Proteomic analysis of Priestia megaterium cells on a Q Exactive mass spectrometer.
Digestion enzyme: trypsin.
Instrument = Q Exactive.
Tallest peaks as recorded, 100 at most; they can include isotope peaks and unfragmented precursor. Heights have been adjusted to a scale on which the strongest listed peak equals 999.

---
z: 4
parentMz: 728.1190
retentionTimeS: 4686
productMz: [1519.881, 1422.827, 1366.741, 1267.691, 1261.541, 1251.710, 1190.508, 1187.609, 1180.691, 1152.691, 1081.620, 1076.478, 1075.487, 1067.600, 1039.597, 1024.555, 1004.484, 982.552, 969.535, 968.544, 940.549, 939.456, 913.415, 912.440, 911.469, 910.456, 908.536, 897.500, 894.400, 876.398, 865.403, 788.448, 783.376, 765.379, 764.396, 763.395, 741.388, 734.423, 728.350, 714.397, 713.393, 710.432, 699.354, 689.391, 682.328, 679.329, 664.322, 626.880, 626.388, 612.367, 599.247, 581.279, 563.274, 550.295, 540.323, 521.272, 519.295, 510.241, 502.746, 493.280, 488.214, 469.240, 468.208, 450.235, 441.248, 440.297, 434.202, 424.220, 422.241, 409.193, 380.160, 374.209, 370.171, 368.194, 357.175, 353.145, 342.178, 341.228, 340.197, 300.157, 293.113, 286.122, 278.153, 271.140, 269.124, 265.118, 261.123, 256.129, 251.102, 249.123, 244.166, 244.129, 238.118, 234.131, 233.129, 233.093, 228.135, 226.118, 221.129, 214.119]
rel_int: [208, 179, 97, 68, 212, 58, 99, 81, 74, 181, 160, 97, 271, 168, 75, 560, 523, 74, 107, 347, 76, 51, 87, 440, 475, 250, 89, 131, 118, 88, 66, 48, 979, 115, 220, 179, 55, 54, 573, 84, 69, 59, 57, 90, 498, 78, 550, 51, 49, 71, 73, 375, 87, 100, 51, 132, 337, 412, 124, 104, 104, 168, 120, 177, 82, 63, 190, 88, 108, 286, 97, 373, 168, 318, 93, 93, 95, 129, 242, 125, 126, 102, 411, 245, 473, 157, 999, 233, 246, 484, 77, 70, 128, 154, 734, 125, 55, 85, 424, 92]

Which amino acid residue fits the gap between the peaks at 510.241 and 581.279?
Gap 71.038: alanine (A), residue mass 71.037.

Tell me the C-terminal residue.
K (lysine).

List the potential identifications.
TPGNVVALRPMKDGVIADYETTATMMK
Chance of being right: 0.99

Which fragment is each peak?
228.135 = a3 | 238.118 = b3-H2O | 256.129 = b3 | 261.123 = y2-NH3 | 269.124 = internal PGN | 271.140 = internal GNV | 278.153 = y2 | 300.157 = internal IAD | 341.228 = internal ALR | 342.178 = a4 | 353.145 = b4-NH3 | 368.194 = internal PGNV | 370.171 = b4 | 409.193 = y3 | 422.241 = b12+++ | 440.297 = internal VALR | 441.248 = a5 | 469.240 = b5 | 510.241 = y4 | 550.295 = b6-H2O | 563.274 = y5-H2O | 581.279 = y5 | 664.322 = y6-H2O | 682.328 = y6 | 734.423 = b8-H2O | 783.376 = y7 | 894.400 = y8-H2O | 908.536 = b9 | 1075.487 = y9 | 1190.508 = y10 | 1261.541 = y11

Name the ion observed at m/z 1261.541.
m/z 1261.541 is due to y11, that is, the last 11 residues (ADYETTATMMK), charge 1+.

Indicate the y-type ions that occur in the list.
y2, y3, y4, y5, y6, y7, y9, y10 and y11.

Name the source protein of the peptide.
Cell shape-determining protein MreB (mreB, A0A0B6ALH1), residues 58 to 84.